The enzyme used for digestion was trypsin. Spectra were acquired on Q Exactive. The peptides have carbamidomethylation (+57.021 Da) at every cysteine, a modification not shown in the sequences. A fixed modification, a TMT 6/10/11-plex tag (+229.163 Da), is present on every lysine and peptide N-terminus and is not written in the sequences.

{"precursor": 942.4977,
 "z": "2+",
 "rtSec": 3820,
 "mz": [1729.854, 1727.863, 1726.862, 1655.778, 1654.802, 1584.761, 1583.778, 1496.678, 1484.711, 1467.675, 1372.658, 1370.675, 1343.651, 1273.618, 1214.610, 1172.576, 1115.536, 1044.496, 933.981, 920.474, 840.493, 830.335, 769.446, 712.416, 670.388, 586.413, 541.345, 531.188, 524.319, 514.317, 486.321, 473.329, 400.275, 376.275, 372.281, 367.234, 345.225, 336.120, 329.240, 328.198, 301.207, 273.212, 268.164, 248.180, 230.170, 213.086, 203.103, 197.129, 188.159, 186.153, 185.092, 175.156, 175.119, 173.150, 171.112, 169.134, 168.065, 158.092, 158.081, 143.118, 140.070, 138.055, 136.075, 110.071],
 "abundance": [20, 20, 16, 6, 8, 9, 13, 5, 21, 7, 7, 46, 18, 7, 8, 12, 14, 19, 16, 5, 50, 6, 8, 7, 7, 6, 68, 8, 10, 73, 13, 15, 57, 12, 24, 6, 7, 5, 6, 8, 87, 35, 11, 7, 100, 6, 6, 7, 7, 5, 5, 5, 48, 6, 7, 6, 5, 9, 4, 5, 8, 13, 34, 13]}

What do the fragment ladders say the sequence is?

For the precursor at m/z 942.4977 in charge state 2+, the neutral mass is 1882.981 Da.

The y series goes from the C-terminus, and its starting value is water plus a proton (19.018):
y1 175.119: +156.101 = R
y3 345.225: +170.106 = maybe A + V, or G + L/I; order not shown
y5 541.345: +196.120 = maybe P + V; order not shown
y6 670.388: +129.043 = E
y8 840.493: +170.105 = maybe A + V, or G + L/I; order not shown
y? 1172.576: +332.083 = an open gap
y? 1273.618: +101.042 = T
y? 1370.675: +97.057 = P
y? 1484.711: +114.036 = N
y? 1583.778: +99.067 = V
From the last y ion up to MH+: 300.21 = A with the terminal +229.16

b-ion ladder, read starting at the N-terminus, from a single proton (1.007):
b1 301.207: +300.200 = A with the terminal +229.16
b2 400.275: +99.068 = V
b3 514.317: +114.042 = N
b5 712.416: +198.099 = maybe P + T; order not shown
b6 769.446: +57.030 = G
b8 1044.496: +275.050 = maybe C(+57.02) + D; order not shown
b9 1115.536: +71.040 = A
b10 1214.610: +99.074 = V
b11 1343.651: +129.041 = E

Putting the steps together: AVNPTG[275.050 Da]AVE[196.120 Da][170.106 Da]R. This is not a full sequence.

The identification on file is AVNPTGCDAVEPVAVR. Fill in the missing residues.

C[Carbamidomethyl]D accounts for the 275.050 gap (calc. 275.058).
PV accounts for the 196.120 gap (calc. 196.121).
AV accounts for the 170.106 gap (calc. 170.106).
Total: 1882.977 Da calculated, 1882.981 Da from the precursor.

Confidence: almost certain
Annotation: 175.119: y1; 345.225: y3; 541.345: y5; 670.388: y6; 840.493: y8; 1172.576: y11; 1273.618: y12; 1370.675: y13; 1484.711: y14; 1583.778: y15; 301.207: b1; 400.275: b2; 514.317: b3; 712.416: b5; 769.446: b6; 1044.496: b8; 1115.536: b9; 1214.610: b10; 1343.651: b11; 158.092: y1-NH3; 328.198: y3-NH3; 524.319: y5-NH3; 1467.675: y14-NH3; 273.212: a1; 372.281: a2; 486.321: a3; 933.981: precursor-NH3++; 143.118: internal AV-CO; 169.134: internal PV-CO; 171.112: internal AV; 197.129: internal PV; 268.164: internal PVA; 367.234: internal PVAV; 531.188: internal PTGCD; 230.170: tag ion